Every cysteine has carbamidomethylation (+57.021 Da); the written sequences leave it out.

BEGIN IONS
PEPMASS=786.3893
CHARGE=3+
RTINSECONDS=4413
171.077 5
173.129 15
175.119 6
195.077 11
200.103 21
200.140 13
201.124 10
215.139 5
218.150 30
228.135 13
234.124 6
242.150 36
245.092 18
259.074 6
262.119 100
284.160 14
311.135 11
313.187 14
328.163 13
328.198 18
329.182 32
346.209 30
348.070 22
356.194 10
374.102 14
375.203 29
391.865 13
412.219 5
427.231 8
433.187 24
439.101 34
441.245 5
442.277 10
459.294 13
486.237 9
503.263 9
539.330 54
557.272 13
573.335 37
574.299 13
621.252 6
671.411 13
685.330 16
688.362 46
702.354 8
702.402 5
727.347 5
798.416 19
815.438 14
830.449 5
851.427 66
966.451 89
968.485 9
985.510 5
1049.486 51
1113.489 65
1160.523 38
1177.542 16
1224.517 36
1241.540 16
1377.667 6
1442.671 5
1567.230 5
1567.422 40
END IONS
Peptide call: FNLQAQLTSLQM(ox)DYDNLQAK, probability 0.99
Calculated monoisotopic mass: 2356.1369 Da
Error: +3.9 ppm
Bond coverage: 15 of 19
Observed mass: 2356.146 Da
Order not shown by the fragments: F1-N2, T8-L10, A19-K20
Identified fragments:
  218.150 y2 +AK
  346.209 y3 +Q
  459.294 y4 +L
  573.335 y5 +N
  688.362 y6 +D
  851.427 y7 +Y
  966.451 y8 +D
  1113.489 y9 +M(ox)
  1241.540 y10 +Q
  262.119 b2 +FN
  375.203 b3 +L
  503.263 b4 +Q
  574.299 b5 +A
  702.354 b6 +Q
  815.438 b7 +L
  200.140 y2-H2O
  201.124 y2-NH3
  328.198 y3-H2O
  329.182 y3-NH3
  1049.486 y9-CH4SO
  1177.542 y10-CH4SO
  1224.517 y10-NH3
  1377.667 y12-CH4SO
  245.092 b2-NH3
  486.237 b4-NH3
  557.272 b5-NH3
  685.330 b6-NH3
  798.416 b7-NH3
  985.510 b9-H2O
  234.124 a2
  200.103 int(QA)
  215.139 int(LT)
  228.135 int(NL)
  242.150 int(LQ)
  313.187 int(LQA)
  328.163 int(QAQ)
  356.194 int(NLQ)
  427.231 int(NLQA)
  441.245 int(LQAQ)

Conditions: The sample under study is from Schistosoma mansoni. Sample conditions: material: esophageal fragment; time: adult, 45 days after mouse infection. Cleaved with trypsin.